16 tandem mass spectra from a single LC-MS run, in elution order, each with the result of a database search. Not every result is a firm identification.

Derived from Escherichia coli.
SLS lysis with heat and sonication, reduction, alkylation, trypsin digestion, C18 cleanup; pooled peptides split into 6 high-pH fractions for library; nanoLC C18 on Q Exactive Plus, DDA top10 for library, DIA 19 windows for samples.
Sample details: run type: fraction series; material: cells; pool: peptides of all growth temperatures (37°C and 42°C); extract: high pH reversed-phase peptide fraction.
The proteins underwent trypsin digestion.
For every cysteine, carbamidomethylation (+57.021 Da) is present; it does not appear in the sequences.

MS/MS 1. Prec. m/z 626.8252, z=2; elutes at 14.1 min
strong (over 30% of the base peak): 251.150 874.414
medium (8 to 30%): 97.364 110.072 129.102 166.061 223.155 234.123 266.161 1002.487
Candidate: LHKPEEAAAMR
P(correct): 60%
Matched peaks: 110.072: immonium H, 223.155: a2, 251.150: b2, 266.161: int HK, 874.414: y8, 1002.487: y9

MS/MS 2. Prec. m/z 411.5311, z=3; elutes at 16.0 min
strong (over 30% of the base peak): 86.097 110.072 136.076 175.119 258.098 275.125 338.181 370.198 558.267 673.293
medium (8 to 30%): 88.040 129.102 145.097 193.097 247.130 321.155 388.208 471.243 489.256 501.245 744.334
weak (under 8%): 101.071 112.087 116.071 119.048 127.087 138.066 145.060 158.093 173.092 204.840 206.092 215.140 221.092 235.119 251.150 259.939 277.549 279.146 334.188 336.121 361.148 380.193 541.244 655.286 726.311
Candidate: HHITADGYYR
P(correct): 99%
Matched peaks: 86.097: immonium L/I, 88.040: immonium D, 110.072: immonium H, 112.087: immonium R-17, 136.076: immonium Y, 138.066: b2^2, 145.097: int TA-28, 158.093: y1-17, 173.092: int TA, 175.119: y1, 193.097: int GY-28, 215.140: int IT, 221.092: int GY, 247.130: a2, 251.150: int HI, 275.125: b2, 321.155: y2-17, 336.121: int DGY, 338.181: y2, 370.198: b3-18, 388.208: b3, 471.243: b4-18, 489.256: b4, 501.245: y3, 541.244: y4-17, 558.267: y4, 655.286: y5-18, 673.293: y5, 744.334: y6

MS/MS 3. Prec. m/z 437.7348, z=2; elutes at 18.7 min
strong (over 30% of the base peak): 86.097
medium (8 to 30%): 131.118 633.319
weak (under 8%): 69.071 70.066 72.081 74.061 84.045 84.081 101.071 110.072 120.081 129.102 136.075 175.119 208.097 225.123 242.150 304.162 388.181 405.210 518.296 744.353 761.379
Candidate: IQDLTER
P(correct): 99%
Matched peaks: 74.061: immonium T, 84.045: immonium E-18, 86.097: immonium L/I, 101.071: immonium Q, 175.119: y1, 225.123: b2-17, 242.150: b2, 304.162: y2, 388.181: y3-17, 405.210: y3, 518.296: y4, 633.319: y5, 744.353: y6-17, 761.379: y6

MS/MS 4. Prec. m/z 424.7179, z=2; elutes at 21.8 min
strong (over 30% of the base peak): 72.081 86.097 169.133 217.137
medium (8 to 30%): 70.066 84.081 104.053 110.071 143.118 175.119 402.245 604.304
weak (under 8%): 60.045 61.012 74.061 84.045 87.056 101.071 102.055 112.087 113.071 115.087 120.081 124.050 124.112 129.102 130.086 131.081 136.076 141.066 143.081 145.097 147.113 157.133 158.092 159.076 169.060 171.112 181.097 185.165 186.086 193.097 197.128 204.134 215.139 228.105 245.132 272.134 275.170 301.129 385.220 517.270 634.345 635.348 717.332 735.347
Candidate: LMSDLNR
P(correct): 99%
Matched peaks: 60.045: immonium S, 86.097: immonium L/I, 87.056: immonium N, 104.053: immonium M, 112.087: immonium R-17, 158.092: y1-17, 175.119: y1, 217.137: a2, 245.132: b2, 272.134: y2-17, 385.220: y3-17, 402.245: y3, 517.270: y4, 604.304: y5, 717.332: y6-18, 735.347: y6

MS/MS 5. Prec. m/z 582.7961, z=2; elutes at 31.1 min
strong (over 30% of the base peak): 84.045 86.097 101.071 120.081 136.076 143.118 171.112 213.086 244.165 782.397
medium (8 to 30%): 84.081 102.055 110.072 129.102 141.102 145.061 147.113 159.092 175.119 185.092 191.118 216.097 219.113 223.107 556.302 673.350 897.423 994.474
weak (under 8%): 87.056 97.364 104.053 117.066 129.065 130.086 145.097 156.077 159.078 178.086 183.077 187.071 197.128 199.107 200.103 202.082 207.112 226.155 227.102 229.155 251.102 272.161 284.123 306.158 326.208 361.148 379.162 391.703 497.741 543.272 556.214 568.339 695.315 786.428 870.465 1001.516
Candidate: VAPDPEHLMR
P(correct): 99%
Matched peaks: 84.045: immonium E-18, 86.097: immonium L/I, 102.055: immonium E, 104.053: immonium M, 110.072: immonium H, 143.118: a2, 171.112: b2, 175.119: y1, 284.123: int APD, 306.158: y2, 391.703: y6^2, 497.741: y8^2, 556.302: y4, 782.397: y6, 897.423: y7, 994.474: y8

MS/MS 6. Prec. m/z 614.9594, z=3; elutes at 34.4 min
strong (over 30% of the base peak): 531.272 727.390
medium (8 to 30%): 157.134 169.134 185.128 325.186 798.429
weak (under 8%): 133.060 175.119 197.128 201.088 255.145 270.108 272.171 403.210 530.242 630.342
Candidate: LAESEASNDQAPVQMPR
P(correct): 99%
Matched peaks: 157.134: a2, 169.134: int PV-28, 175.119: y1, 185.128: b2, 197.128: int PV, 201.088: int AE, 255.145: y2-17, 272.171: y2, 325.186: int PVQ, 403.210: y3, 530.242: b5, 531.272: y4, 630.342: y5, 727.390: y6, 798.429: y7

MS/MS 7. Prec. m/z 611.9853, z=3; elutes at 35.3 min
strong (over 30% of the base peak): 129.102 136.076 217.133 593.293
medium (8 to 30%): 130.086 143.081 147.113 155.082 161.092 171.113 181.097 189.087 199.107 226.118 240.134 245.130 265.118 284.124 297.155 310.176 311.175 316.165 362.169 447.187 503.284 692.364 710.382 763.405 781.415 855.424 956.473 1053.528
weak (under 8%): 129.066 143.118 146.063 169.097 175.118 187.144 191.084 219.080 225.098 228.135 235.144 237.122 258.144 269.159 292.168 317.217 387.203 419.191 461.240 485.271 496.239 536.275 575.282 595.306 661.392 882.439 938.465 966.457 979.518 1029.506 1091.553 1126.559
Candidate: EKINPAGAPTYVPGEYK
P(correct): 99%
Matched peaks: 129.066: int AG, 129.102: y1-18, 130.086: y1-17, 136.076: immonium Y, 147.113: y1, 155.082: int PG, 169.097: int PA, 171.113: int PT-28, 181.097: int PT-18, 199.107: int PT, 226.118: int PAG, 228.135: int IN, 237.122: int TY-28, 240.134: b2-18, 258.144: b2, 265.118: int TY, 284.124: int PGE, 292.168: y2-18, 297.155: int PAGA, 310.176: y2, 362.169: int PTY, 447.187: int PGEY, 461.240: int PTYV, 485.271: b4, 496.239: y4, 575.282: y5-18, 593.293: y5, 692.364: y6, 710.382: b7, 763.405: b8-18, 781.415: b8, 855.424: y7, 938.465: y8-18, 956.473: y8, 979.518: b10, 1053.528: y9

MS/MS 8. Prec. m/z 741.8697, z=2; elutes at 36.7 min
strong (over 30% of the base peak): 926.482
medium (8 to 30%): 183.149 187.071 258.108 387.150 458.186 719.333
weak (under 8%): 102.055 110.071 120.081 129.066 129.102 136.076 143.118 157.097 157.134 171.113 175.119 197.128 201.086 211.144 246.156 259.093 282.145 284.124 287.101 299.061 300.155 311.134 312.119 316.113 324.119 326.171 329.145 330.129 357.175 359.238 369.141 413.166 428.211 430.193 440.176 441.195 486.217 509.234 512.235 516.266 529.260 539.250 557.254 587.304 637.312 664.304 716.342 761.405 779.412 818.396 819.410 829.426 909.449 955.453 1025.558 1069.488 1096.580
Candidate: AGEEAVPLEAGHRF
P(correct): 99%
Matched peaks: 102.055: immonium E, 110.071: immonium H, 120.081: immonium F, 129.066: b2, 143.118: int AV-28, 171.113: int AV, 183.149: int PL-28, 187.071: int GE, 197.128: int VP, 201.086: int EA, 211.144: int PL, 258.108: b3, 259.093: int EE, 282.145: int EAV-18, 300.155: int EAV, 312.119: int EEA-18, 316.113: int GEE, 330.129: int EEA, 369.141: b4-18, 387.150: b4, 430.193: a5, 440.176: b5-18, 458.186: b5, 516.266: y4, 529.260: a6, 539.250: b6-18, 557.254: b6, 587.304: y5, 716.342: y6, 829.426: y7, 909.449: y8-17, 926.482: y8, 1025.558: y9, 1096.580: y10

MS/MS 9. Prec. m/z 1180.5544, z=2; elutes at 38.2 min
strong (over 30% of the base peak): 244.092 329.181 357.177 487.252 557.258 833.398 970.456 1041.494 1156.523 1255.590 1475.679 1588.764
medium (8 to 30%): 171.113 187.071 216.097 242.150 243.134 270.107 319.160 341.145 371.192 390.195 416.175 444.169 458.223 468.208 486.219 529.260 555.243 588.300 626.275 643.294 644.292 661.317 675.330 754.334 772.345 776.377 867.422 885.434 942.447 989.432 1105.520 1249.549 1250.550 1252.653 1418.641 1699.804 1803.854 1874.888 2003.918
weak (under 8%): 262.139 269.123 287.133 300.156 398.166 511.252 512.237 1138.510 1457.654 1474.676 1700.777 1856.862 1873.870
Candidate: DAGIEASQIGYVNAHGTSTPAGDK isolated at M+1
P(correct): 90%
Matched peaks: 171.113: int GI, 187.071: b2, 216.097: a3, 242.150: int QI, 243.134: int IE, 244.092: b3, 262.139: y2, 269.123: int ASQ-18, 287.133: int ASQ, 300.156: int GIE, 319.160: y3, 329.181: a4, 341.145: int PAGD, 357.177: b4, 371.192: int AGIE, 390.195: y4, 416.175: int EASQ, 458.223: a5, 468.208: b5-18, 486.219: b5, 487.252: y5, 529.260: a6, 557.258: b6, 588.300: y6, 626.275: b7-18, 644.292: b7, 675.330: y7, 754.334: b8-18, 772.345: b8, 776.377: y8, 833.398: y9, 867.422: b9-18, 885.434: b9, 942.447: b10, 970.456: y10, 1041.494: y11, 1105.520: b11, 1138.510: y12-17, 1457.654: y15-17, 1474.676: y15, 1475.679: y15 M+1, 1856.862: y19-17

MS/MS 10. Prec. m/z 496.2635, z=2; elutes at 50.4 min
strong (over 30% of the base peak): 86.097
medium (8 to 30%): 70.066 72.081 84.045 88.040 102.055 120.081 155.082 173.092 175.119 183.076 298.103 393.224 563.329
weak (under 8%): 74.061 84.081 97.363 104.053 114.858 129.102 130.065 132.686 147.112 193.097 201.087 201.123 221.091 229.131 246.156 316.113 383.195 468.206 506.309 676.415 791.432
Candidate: EADLGLFAR
P(correct): 99%
Matched peaks: 84.045: immonium E-18, 86.097: immonium L/I, 88.040: immonium D, 102.055: a1, 120.081: immonium F, 173.092: a2, 175.119: y1, 183.076: b2-18, 201.087: b2, 229.131: y2-17, 246.156: y2, 298.103: b3-18, 316.113: b3, 393.224: y3, 468.206: b5-18, 506.309: y4, 563.329: y5, 676.415: y6

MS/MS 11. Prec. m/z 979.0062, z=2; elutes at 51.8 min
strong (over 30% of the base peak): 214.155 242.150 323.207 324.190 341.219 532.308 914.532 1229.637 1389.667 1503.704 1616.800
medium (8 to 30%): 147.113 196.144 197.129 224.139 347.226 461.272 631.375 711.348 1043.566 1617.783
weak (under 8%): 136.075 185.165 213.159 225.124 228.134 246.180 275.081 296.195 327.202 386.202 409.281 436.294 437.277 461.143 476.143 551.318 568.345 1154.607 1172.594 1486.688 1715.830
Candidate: QIVLNCGEEPSVVANTVK
P(correct): 99%
Matched peaks: 147.113: y1, 185.165: int IV-28, 213.159: int IV, 214.155: a2, 224.139: b2-18, 225.124: b2-17, 228.134: int LN, 242.150: b2, 246.180: y2, 275.081: int NC, 323.207: b3-18, 324.190: b3-17, 327.202: int VLN, 341.219: b3, 347.226: y3, 386.202: int VANT, 436.294: b4-18, 437.277: b4-17, 461.143: int NCGE, 461.272: y4, 476.143: int CGEE, 532.308: y5, 551.318: b5-17, 568.345: b5, 631.375: y6, 711.348: b6-17, 914.532: y9, 1043.566: y10, 1154.607: y11-18, 1229.637: y12, 1389.667: y13, 1486.688: y14-17, 1503.704: y14, 1616.800: y15

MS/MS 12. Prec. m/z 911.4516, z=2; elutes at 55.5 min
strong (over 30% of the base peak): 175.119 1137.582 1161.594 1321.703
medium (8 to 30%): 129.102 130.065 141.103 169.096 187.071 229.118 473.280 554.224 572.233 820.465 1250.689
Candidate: EGGEQAISTEAYIALNR
P(correct): 90%
Matched peaks: 175.119: y1, 187.071: b2, 473.280: y4, 554.224: b6-18, 572.233: b6, 820.465: y7, 1137.582: y10, 1250.689: y11, 1321.703: y12

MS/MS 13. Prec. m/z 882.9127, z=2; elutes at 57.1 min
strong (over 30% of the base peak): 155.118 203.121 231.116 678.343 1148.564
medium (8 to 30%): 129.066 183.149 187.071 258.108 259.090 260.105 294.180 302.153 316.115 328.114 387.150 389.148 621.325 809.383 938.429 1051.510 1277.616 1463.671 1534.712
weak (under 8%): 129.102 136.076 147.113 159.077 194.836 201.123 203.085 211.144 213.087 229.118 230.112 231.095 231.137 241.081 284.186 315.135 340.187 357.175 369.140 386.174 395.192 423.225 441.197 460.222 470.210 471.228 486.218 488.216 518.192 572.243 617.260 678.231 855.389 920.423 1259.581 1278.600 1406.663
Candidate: VMAGEEPLEMGPTEFK
P(correct): 99%
Matched peaks: 129.066: int AG, 129.102: y1-18, 147.113: y1, 159.077: int GE-28, 183.149: int PL-28, 187.071: int GE, 203.085: int MA, 203.121: a2, 211.144: int PL, 213.087: int TE-18, 231.095: int TE, 231.116: b2, 241.081: int EE-18, 258.108: int AGE, 259.090: int EE, 260.105: int MAG, 294.180: y2, 302.153: b3, 316.115: int GEE, 340.187: int EPL, 387.150: int AGEE, 389.148: int MAGE, 423.225: y3, 460.222: a5, 470.210: b5-18, 471.228: int PLEM, 488.216: b5, 617.260: b6, 621.325: y5, 678.343: y6, 809.383: y7, 920.423: y8-18, 938.429: y8, 1051.510: y9, 1148.564: y10, 1277.616: y11, 1406.663: y12, 1463.671: y13, 1534.712: y14

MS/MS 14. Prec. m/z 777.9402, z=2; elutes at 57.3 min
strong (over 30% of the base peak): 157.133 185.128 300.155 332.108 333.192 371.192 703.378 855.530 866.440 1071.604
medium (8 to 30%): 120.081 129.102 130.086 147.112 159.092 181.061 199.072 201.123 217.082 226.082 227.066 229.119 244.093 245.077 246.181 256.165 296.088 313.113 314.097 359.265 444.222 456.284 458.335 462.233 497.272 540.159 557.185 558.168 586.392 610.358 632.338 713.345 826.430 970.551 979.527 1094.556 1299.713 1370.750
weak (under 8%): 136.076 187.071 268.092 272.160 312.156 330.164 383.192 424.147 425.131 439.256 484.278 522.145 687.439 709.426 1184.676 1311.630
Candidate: ALADITDPATGAVIVK
P(correct): 99%
Matched peaks: 129.102: y1-18, 130.086: y1-17, 147.112: y1, 157.133: a2, 185.128: b2, 187.071: int AD, 199.072: int TD-18, 201.123: int DI-28, 217.082: int TD, 229.119: int DI, 246.181: y2, 256.165: b3, 300.155: int LAD, 312.156: int DIT-18, 330.164: int DIT, 359.265: y3, 371.192: b4, 456.284: a5, 458.335: y4, 484.278: b5, 497.272: int PATGAV, 586.392: y6, 687.439: y7, 855.530: y9, 970.551: y10, 1071.604: y11, 1184.676: y12, 1299.713: y13, 1370.750: y14
Looks chimeric with: ENSEDIYAGIEWK/2 at m/z 777.36, with 244.093: b2, 333.192: y2, 462.233: y3, 632.338: y5, 703.378: y6, 866.440: y7, 979.527: y8, 1094.556: y9

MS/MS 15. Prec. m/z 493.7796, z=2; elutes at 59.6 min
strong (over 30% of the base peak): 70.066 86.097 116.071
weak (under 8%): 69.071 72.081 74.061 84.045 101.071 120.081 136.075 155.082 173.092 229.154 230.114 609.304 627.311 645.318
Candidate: ATQGSSLLIP
P(correct): 90%
Matched peaks: 70.066: immonium P, 74.061: immonium T, 84.045: immonium Q-17, 86.097: immonium L/I, 101.071: immonium Q, 116.071: y1, 155.082: b2-18, 173.092: b2, 229.154: y2, 230.114: int TQ, 627.311: b7-18, 645.318: b7

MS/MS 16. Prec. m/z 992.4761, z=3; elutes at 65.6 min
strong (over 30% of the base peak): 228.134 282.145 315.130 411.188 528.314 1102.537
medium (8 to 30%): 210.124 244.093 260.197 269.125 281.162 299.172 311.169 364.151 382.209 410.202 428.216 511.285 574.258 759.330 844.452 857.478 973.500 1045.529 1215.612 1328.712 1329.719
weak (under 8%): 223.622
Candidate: QVAEYADGIGPDYHMLIEETSQPGNIK
P(correct): 90%
Matched peaks: 210.124: b2-18, 228.134: b2, 244.093: int ADG, 260.197: y2, 269.125: int PGN, 281.162: b3-18, 282.145: b3-17, 299.172: b3, 364.151: int AEY, 382.209: int PGNI, 410.202: b4-18, 411.188: b4-17, 428.216: b4, 511.285: y5-17, 528.314: y5, 574.258: b5-17, 759.330: b7-18, 844.452: y8, 973.500: y9, 1102.537: y10, 1215.612: y11, 1328.712: y12, 1329.719: y12 M+1